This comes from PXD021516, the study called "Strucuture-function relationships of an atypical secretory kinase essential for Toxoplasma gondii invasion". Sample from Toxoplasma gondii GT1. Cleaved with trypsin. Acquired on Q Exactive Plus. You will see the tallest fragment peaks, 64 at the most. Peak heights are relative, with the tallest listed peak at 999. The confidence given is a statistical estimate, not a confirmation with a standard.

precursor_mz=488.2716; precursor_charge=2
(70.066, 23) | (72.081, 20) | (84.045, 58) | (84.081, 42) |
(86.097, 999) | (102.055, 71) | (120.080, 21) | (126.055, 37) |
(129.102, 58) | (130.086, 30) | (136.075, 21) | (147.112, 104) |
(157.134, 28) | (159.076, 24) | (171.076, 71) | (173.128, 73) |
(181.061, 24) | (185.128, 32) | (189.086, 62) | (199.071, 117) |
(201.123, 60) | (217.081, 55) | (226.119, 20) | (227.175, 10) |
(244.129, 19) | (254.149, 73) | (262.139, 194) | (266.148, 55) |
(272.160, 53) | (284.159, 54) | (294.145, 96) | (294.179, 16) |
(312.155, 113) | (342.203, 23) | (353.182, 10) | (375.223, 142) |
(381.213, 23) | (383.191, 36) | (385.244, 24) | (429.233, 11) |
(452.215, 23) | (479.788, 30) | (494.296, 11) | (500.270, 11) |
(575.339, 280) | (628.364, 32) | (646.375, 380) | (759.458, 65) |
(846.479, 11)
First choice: ESIASLLDK
Confidence: 0.99
Modified residues: none; Calculated mass: 974.5284 Da; Bond coverage: 6 of 8; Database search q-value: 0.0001; Source protein: Putative thioredoxin (TGGT1_209950, A0A125YJX1); Protein's organism: Toxoplasma gondii; Observed mass: 974.529 Da; Order not shown by the fragments: E1-S2, S5-L6
Fragment ions: 86.097 [imm L/I]; 646.375 [y6]; 575.339 [y5]; 262.139 [y2]; 375.223 [y3]; 199.071 [b2-H2O]; 312.155 [b3-H2O]; 147.112 [y1]; 254.149 [internal-SIA-H2O]; 173.128 [internal-SI-CO]; 102.055 [a1]; 759.458 [y7]; 189.086 [a2]; 201.123 [internal-SI]; 129.102 [y1-H2O]; 84.045 [imm E-H2O]; 217.081 [b2]; 272.160 [internal-SIA]; 84.081 [imm K-NH3]; 383.191 [b4-H2O]; 628.364 [y6-H2O]; 185.128 [internal-IA]; 130.086 [y1-NH3]; 157.134 [internal-IA-CO]; 385.244 [internal-IASL]; 159.076 [internal-AS]; 342.203 [internal-LLD]; 244.129 [y2-H2O]; 429.233 [internal-SLLD]; 227.175 [internal-LL]